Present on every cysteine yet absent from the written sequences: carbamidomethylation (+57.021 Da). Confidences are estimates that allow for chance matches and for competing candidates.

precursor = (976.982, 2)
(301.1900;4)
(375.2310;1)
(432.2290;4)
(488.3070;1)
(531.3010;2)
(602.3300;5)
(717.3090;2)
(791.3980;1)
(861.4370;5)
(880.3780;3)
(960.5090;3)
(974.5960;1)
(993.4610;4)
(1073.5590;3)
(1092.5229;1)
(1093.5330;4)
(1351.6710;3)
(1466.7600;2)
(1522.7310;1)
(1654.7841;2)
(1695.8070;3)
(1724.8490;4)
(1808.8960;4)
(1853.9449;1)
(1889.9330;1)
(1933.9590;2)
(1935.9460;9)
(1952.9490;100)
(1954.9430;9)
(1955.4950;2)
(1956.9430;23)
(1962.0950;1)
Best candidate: VSGETQDYLVCVAVMPGK
Match probability: 0.99
Competing matches: none
Modifications: only the fixed ones
Formula: C84H137N21O28S2
Monoisotopic mass: 1951.9383 Da
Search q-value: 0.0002
Measured neutral mass: 1951.949 Da
Matched peaks:
301.1900 y3
432.2290 y4
531.3010 y5
602.3300 y6
861.4370 y8
960.5090 y9
1351.6710 y12
717.3090 b7
880.3780 b8
993.4610 b9
1092.5229 b10
1952.9490 precursor

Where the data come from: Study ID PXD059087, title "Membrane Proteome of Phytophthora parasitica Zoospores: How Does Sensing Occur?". The sample comes from Phytophthora nicotianae. Conditions of this sample: material: zoospore flagella membrane fraction; time: zoospore stage; medium: V8 liquid medium, then 2% water agar for 7 days, zoospores released in water; extract: membrane-enriched (Mem-PER), SDS-PAGE gel band in-gel tryptic digest. Enzymatic digestion was performed using trypsin. For these measurements the instrument was timsTOF Pro.